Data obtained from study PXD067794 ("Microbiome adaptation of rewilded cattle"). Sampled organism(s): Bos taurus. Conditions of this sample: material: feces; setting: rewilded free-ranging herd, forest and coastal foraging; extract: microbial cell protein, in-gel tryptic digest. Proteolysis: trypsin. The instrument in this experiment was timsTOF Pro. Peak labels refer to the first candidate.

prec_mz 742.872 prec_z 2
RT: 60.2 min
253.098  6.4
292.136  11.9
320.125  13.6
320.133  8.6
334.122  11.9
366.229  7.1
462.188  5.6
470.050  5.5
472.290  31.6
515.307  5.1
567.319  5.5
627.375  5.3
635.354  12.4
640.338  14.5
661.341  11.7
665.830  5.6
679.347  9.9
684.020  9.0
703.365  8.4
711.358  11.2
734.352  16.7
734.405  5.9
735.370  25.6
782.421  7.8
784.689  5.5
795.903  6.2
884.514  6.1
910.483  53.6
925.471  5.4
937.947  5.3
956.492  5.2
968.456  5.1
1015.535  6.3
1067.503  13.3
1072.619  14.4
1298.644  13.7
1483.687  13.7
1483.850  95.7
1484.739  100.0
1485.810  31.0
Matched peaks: y4 = 472.290, y5 = 635.354, y6 = 782.421, y8 = 910.483, y11 = 1298.644, b2 = 334.122, b3 = 462.188, y10-H2O²⁺ = 567.319, prec-NH3²⁺ = 734.352, prec = 1484.739
Candidate peptides:
1. WM(+15.99)QLGAFYPLSR: 99%
Modified residues: oxidation on M2
Chemical formula: C70H101N17O17S
Explained intensity: 41%
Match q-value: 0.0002
Protein match: Maltase-glucoamylase 2 (putative) (MGAM, G3N3S2)
Residues: 622-633
Residues whose order the peaks leave open: G5-A6, P9-R12